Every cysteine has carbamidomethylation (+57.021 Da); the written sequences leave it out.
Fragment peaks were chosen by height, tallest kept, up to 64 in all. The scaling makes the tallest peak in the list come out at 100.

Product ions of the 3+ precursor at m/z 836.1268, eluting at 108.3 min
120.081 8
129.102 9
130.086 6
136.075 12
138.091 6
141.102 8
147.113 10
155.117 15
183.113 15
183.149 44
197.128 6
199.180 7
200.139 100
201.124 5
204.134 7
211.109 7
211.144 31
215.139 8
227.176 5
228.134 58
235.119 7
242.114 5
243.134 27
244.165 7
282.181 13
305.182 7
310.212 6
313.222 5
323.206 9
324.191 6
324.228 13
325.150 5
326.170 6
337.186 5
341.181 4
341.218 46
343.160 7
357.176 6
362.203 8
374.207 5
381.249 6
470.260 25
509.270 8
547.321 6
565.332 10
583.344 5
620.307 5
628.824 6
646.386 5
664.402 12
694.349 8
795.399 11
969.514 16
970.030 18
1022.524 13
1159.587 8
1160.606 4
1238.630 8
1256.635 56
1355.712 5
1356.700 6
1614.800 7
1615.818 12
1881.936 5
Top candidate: NLIEVPIIGTTVPHNITGQFGTGK
Match probability: 0.99
Runners-up: n/a
Formula: C113H184N30O34
Monoisotopic mass: 2505.3591 Da
Matched intensity: 76%
Bonds covered: 14 of 23
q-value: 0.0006
Neutral mass: 2505.359 Da
Ions assigned: imm. F at 120.081; y1-H2O at 129.102; y1-NH3 at 130.086; y1 at 147.113; int TV-H2O at 183.113; int PI-CO at 183.149; int VP at 197.128; int LI-CO at 199.180; a2 at 200.139; int TV at 201.124; y2 at 204.134; b2-NH3 at 211.109; int PI at 211.144; int IT at 215.139; int LI at 227.176; b2 at 228.134; int PH at 235.119; int IE at 243.134; y3 at 305.182; int VPI at 310.212; a3 at 313.222; b3-H2O at 323.206; b3-NH3 at 324.191; int PII at 324.228; int EVP at 326.170; b3 at 341.218; y4 at 362.203; int PIIG at 381.249; b4 at 470.260; y5 at 509.270; int PIIGTT at 583.344; y6-NH3 at 620.307; y12(2+) at 628.824; y7 at 694.349; y8 at 795.399; y10 at 1022.524; y11 at 1159.587; y12-H2O at 1238.630; y12 at 1256.635; y13 at 1355.712

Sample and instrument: Cell pellets lysed by bead beating in TEAB/NaDOC/B-PER, TCA precipitation, reduction, alkylation, trypsin digestion, HLB SPE; nanoLC C18 (EASY-nLC 1200) with Q Exactive Plus Orbitrap, DDA top 10, label-free quantification. The sample: organism: Clostridium kluyveri-dominated enrichment culture; material: cell pellet; medium: mineral medium. Digestion: trypsin. Fragmentation by HCD.